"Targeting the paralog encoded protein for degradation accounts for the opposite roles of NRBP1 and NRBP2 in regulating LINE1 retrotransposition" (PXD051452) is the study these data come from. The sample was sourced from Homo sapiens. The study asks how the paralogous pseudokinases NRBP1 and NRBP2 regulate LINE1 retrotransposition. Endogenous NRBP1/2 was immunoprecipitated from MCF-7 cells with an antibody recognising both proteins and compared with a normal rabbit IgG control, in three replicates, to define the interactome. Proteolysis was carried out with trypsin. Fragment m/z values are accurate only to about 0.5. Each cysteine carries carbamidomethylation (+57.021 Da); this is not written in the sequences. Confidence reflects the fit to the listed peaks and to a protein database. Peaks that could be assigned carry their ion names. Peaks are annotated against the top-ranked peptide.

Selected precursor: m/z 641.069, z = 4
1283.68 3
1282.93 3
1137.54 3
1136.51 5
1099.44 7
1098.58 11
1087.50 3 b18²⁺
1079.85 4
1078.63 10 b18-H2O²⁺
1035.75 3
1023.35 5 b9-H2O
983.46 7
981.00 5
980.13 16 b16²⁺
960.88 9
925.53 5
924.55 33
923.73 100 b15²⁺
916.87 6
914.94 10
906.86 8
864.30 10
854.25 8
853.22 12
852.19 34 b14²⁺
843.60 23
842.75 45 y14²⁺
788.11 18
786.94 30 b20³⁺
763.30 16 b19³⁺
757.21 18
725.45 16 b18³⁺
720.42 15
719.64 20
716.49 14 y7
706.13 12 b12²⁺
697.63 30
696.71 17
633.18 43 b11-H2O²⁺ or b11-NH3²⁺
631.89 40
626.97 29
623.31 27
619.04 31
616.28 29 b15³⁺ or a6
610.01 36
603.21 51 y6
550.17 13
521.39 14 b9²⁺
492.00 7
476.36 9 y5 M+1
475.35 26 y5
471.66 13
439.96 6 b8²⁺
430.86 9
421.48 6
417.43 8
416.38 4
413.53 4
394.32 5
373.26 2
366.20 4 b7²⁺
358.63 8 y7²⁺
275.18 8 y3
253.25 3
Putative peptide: SRAEAESM[Oxidation]YQIKYEE[Methyl]LQSLAGK
ID confidence: 55%
Lower-ranked matches: SRAEAESM[Oxidation]YQIKYE[Methyl]ELQSLAGK (25%); SRAEAESM[Oxidation]YQIK[Methyl]YEELQSLAGK (5%); something unlisted (15%)
These differ only in where the modification sits.
Organism: Homo sapiens | Neutral mass: 2560.247 Da